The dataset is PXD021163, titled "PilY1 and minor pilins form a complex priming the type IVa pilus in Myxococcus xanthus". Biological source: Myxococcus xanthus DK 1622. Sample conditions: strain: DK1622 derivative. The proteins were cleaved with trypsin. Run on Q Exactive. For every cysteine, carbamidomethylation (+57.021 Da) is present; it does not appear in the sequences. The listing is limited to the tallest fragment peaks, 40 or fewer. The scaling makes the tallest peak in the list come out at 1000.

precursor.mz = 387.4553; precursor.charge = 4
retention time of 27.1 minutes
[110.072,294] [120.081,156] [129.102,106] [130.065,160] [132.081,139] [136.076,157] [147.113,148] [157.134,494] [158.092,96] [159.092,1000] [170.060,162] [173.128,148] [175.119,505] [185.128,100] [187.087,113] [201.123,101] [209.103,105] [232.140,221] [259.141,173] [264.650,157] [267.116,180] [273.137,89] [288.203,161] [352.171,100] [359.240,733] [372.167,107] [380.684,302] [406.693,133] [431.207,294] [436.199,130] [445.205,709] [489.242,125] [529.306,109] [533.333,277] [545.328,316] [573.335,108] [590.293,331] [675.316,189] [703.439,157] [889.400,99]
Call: RGHGHTGGEIWAIR [0.99]
PTMs: none
Chemical formula: C67H103N25O18
Intensity explained: 59%
Bond coverage: 7 of 13
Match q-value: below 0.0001
Measured neutral mass: 1545.792 Da
Peak identities:
175.119	y1
288.203	y2
359.240	y3
273.137	b5²⁺
352.171	b7²⁺
380.684	b8²⁺
889.400	b9
445.205	b9²⁺
158.092	y1-NH3
264.650	y4-NH3²⁺
590.293	y11-NH3²⁺
372.167	b8-NH3²⁺
436.199	b9-H2O²⁺
157.134	internal-AI-CO
185.128	internal-AI
110.072	immonium H
159.092	immonium W